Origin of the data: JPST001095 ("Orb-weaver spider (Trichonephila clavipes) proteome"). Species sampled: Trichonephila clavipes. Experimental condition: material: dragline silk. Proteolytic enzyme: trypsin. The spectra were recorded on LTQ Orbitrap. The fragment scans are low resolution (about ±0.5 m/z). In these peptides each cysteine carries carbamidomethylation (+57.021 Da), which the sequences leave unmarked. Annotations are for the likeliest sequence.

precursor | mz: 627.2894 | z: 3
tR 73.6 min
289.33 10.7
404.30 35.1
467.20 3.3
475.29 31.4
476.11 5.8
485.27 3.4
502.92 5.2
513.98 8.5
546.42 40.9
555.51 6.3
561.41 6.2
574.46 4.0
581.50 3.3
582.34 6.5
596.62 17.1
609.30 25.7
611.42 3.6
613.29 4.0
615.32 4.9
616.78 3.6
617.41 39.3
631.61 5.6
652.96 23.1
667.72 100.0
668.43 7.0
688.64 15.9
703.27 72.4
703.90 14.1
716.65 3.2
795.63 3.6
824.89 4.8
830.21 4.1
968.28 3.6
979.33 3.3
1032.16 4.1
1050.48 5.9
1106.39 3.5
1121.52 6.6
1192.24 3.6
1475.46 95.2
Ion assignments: {"y3": 289.33, "y4": 404.30, "y5": 475.29, "y6": 546.42, "y7": 617.41, "y8": 688.64, "y15 2+": 616.78, "b12": 979.33, "b13": 1050.48, "b14": 1121.52, "b14 2+": 561.41, "b15 2+": 596.62, "b17 2+": 667.72, "b18 2+": 703.27, "b21 2+": 824.89, "b7-H2O": 574.46, "y5 13C": 476.11}
Best match: GSYGGLGGGSDAAAAAAAADGGR
Match probability: 0.90
Modifications: none; Theoretical neutral mass: 1878.8456 Da; Error: +0.4 ppm; Bonds covered: 11 of 22; Stretches of unproven order: G1-G8, G9-A12, G22-R23